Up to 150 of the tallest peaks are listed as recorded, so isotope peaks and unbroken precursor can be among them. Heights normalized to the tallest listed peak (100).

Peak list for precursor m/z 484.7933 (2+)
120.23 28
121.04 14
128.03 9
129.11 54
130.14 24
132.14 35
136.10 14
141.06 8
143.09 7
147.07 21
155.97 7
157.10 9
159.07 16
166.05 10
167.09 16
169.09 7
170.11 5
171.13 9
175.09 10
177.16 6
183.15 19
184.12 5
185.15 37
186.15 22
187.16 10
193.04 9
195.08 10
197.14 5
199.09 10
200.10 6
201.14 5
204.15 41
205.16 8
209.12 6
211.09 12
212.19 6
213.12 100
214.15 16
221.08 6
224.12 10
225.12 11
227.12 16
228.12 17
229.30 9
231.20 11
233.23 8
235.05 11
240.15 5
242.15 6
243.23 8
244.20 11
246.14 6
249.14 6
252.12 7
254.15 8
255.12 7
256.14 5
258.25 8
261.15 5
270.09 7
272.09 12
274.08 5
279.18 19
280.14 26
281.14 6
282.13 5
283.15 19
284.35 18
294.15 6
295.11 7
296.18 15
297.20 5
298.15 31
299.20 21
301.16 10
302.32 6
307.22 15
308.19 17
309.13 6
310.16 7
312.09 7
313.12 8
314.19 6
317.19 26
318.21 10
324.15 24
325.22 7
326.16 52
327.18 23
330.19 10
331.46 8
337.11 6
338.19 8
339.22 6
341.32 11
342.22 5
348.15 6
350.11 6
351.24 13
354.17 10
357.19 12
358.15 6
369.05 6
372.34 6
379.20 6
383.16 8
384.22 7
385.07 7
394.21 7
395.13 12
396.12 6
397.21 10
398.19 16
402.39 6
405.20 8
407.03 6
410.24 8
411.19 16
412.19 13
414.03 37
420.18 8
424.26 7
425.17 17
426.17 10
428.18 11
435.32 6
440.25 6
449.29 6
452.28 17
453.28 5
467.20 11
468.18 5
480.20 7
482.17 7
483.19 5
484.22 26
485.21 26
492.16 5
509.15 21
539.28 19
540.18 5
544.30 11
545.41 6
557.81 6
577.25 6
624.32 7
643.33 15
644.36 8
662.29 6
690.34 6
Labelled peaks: none
Interpretation: no confident match
Precursor neutral mass: 967.572 Da

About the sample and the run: This sample is of Mus musculus origin. Run on Orbitrap Fusion Lumos. Expect fragment mass errors of up to 0.5 m/z.